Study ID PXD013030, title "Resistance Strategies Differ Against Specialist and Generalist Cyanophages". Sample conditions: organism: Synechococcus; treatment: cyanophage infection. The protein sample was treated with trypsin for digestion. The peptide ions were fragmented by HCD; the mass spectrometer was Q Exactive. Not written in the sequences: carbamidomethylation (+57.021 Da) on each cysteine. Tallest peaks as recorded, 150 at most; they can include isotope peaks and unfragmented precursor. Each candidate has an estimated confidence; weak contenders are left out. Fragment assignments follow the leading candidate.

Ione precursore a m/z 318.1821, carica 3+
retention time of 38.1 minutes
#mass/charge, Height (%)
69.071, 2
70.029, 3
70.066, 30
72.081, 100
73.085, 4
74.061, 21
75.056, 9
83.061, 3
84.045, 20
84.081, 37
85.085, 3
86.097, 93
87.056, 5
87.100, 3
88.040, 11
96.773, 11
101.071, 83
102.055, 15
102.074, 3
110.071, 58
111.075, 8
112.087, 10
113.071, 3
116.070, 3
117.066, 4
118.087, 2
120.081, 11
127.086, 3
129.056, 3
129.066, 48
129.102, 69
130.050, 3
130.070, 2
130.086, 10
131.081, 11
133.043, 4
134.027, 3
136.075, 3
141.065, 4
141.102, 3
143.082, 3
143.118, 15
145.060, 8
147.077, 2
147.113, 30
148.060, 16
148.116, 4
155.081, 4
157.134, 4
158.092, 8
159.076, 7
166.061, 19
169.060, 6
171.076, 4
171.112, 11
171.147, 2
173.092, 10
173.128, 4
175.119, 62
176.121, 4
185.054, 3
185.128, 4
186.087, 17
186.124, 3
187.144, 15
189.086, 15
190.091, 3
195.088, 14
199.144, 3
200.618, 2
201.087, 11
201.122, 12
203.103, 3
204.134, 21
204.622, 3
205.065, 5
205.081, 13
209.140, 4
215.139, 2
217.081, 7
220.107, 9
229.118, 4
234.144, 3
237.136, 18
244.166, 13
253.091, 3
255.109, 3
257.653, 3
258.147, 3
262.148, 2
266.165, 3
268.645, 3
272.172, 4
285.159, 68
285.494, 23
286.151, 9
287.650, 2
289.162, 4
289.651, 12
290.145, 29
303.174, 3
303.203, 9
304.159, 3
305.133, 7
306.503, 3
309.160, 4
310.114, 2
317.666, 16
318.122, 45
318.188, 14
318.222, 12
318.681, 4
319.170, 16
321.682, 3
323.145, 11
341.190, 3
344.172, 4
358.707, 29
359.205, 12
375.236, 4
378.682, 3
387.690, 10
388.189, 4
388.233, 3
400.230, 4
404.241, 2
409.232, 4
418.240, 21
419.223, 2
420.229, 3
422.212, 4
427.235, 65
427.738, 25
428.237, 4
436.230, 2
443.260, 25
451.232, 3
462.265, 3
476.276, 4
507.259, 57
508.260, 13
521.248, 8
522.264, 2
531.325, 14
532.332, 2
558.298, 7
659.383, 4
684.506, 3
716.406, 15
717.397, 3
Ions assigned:
immonium V: 72.081
immonium L/I: 86.097
immonium Q: 101.071
y7^3: 285.159
y7^2: 427.235
y1: 175.119
immonium H: 110.071
immonium K-17: 84.081
y2: 290.145
y6^2: 358.707
y7^2 M+1: 427.738
y7^3 M+1: 285.494
y3: 418.240
immonium Q-17: 84.045
b2: 237.136
y6: 716.406
y4: 531.325
y6^2 M+1: 359.205
immonium D: 88.040
internal-HGQ: 323.145
immonium R-17: 112.087
y1-17: 158.092
immonium H M+1: 111.075
a2: 209.140
y1 M+1: 176.121
y7^2 M+2: 428.237
y5: 659.383
immonium V M+1: 73.085
y3-18: 400.230
b4: 422.212
immonium L/I M+1: 87.100
immonium K-17 M+1: 85.085
y5-17^2: 321.682
y4^2: 266.165
immonium Q M+1: 102.074
y4-17^2: 257.653
internal-HGQI: 436.230
y3-18^2: 200.618
y4 M+1: 532.332
Best candidate: VHGQIKDR (confident, 99%)
Mods: none
Mass error: -0.6 ppm
Matched intensity: 47%
Bond coverage: 7 of 7
Neutral mass: 951.524 Da